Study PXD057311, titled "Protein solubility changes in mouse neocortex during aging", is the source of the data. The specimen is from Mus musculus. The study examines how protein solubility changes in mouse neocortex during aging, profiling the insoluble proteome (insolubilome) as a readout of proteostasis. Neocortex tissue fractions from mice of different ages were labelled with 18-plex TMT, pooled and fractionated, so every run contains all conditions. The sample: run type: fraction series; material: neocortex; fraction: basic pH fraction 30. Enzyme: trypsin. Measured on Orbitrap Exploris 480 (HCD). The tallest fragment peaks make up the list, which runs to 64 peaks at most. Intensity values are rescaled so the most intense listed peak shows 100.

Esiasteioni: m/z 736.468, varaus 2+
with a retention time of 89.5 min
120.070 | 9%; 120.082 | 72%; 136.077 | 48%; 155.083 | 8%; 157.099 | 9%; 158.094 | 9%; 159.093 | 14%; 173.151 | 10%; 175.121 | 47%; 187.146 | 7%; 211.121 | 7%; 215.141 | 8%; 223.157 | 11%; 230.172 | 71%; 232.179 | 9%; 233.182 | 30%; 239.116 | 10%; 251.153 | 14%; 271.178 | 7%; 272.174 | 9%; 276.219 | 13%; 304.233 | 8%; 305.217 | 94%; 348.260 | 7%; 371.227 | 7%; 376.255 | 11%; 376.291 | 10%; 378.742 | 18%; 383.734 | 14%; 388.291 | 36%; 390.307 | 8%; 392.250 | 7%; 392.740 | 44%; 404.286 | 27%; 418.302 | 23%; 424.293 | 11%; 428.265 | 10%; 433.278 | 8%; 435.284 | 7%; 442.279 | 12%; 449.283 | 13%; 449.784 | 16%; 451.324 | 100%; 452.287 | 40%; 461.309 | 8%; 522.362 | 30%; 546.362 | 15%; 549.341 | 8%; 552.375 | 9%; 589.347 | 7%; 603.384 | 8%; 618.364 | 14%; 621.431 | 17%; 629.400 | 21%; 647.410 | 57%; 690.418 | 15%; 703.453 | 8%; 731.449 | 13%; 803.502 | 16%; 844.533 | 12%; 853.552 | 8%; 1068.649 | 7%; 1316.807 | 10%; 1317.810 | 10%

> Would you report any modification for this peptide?
Yes. Reportable: a TMTpro tag on the N-terminus and a TMTpro tag on K8.

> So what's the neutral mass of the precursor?
Evaluating 2 × (m/z − 1.00728) gives 1470.921 Da.

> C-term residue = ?
K = lysine.

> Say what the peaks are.
451.324 -> y1+, 522.362 -> y2+, 853.552 -> y5+, 1068.649 -> y7+, 404.286 -> b1+, 690.418 -> b4+, 803.502 -> b5+, 376.291 -> a1+, 120.082 -> immonium F, 305.217 -> tag ion

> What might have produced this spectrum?
#1 [TMTpro]-VSQALFAK[TMTpro] (confidence 0.99)

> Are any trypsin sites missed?
There are none.